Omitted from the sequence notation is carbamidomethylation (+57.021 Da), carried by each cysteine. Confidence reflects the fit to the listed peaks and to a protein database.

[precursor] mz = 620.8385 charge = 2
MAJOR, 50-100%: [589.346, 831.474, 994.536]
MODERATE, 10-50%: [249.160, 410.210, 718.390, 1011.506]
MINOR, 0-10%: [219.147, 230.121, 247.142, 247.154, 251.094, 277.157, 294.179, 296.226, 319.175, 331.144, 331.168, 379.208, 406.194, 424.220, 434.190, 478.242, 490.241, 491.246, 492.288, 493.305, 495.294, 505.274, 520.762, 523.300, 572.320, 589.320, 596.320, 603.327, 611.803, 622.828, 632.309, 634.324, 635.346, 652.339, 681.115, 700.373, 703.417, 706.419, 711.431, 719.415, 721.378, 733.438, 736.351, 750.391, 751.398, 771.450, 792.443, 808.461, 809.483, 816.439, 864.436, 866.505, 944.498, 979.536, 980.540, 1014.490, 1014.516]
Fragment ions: [(379.208, "y3"), (492.288, "y4"), (589.346, "y5"), (718.390, "y6"), (831.474, "y7"), (994.536, "y8"), (247.142, "b2"), (410.210, "b3"), (523.300, "b4"), (652.339, "b5"), (572.320, "y5-NH3"), (700.373, "y6-H2O"), (505.274, "b4-H2O"), (634.324, "b5-H2O"), (219.147, "a2"), (495.294, "a4"), (249.160, "internal-YL-CO"), (277.157, "internal-YL")]
Best match: FVYLEPIFGR
Estimated probability: 99%
PTMs: none
Precursor error: -2.2 ppm
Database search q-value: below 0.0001
Neutral mass: 1239.662 Da
Order taken from the database: F1-V2, F8-R10

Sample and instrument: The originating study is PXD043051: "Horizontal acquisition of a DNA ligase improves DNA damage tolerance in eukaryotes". Sample organism: Adineta vaga. Sample conditions: material: whole animal soluble protein extract. The peptides result from digestion with trypsin. The instrument was timsTOF Pro.